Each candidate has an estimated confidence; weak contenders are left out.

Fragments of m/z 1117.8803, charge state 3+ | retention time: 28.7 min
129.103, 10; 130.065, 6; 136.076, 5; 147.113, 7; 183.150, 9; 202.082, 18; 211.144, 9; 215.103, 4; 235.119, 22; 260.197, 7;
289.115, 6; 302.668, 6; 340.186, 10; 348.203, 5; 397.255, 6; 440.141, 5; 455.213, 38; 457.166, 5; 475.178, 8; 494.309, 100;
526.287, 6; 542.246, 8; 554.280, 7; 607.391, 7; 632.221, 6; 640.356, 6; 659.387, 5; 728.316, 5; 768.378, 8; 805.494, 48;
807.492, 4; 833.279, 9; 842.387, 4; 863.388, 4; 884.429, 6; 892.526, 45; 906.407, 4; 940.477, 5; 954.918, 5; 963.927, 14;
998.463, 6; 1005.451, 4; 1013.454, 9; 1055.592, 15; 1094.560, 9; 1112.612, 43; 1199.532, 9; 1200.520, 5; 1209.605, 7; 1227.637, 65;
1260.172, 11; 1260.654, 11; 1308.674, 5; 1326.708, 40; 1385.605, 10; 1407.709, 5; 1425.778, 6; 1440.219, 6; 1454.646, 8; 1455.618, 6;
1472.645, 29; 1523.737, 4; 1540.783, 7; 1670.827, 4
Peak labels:
129.103	y(1)-18
136.076	immonium Y
147.113	y(1)
183.150	int. PI-28
202.082	b(2)
211.144	int. PI
215.103	int. DV
235.119	int. PH
260.197	y(2)
289.115	b(3)
340.186	int. PLE
348.203	int. LPH
397.255	y(3)
455.213	int. EDPI
457.166	b(5)-18
475.178	b(5)
494.309	y(4)
554.280	int. PLEDV
607.391	y(5)
640.356	int. PIRWS
659.387	int. PTLPHL
728.316	b(14)-17^2+
805.494	y(7)
833.279	b(9)
892.526	y(8)
906.407	b(17)^2+
954.918	b(18)-18^2+
963.927	b(18)^2+
1013.454	b(19)^2+
1055.592	y(9)
1112.612	y(10)
1199.532	b(12)
1227.637	y(11)
1260.172	y(22)^2+
1326.708	y(12)
1385.605	b(13)
1425.778	y(13)
1454.646	b(14)-18
1455.618	b(14)-17
1472.645	b(14)
1523.737	y(28)-17^2+
1540.783	y(14)
Peptide: SNSGEGGEDPIRWSPLEDVVDGYSPTLPHLK (confidence 99%)
Mods: none | Chemical formula: C147H223N39O51 | Calculated mass: 3350.6055 Da | Precursor mass error: +4.0 ppm | Share of listed intensity explained: 84% | Bonds covered: 20 of 30 | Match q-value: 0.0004 | Organism: Brachypodium distachyon | Precursor neutral mass: 3350.619 Da

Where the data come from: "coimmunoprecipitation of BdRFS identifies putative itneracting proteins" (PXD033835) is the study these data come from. The sample under study is from Brachypodium distachyon. The study looks for proteins that interact with the Brachypodium distachyon Regulator of Stress and Flowering protein (BdRFS) in healthy leaf tissue. An N-terminally His-SUMO-tagged BdRFS, truncated by its first 45 residues to make it soluble, was used as bait for co-immunoprecipitation, and the eluted proteins were identified by LC-MS/MS. Recorded for this sample: material: leaf; health: healthy; extract: co-immunoprecipitation eluate, in-gel trypsin digest. Proteolytic enzyme: trypsin. Instrument: Q Exactive HF (fragmentation by HCD).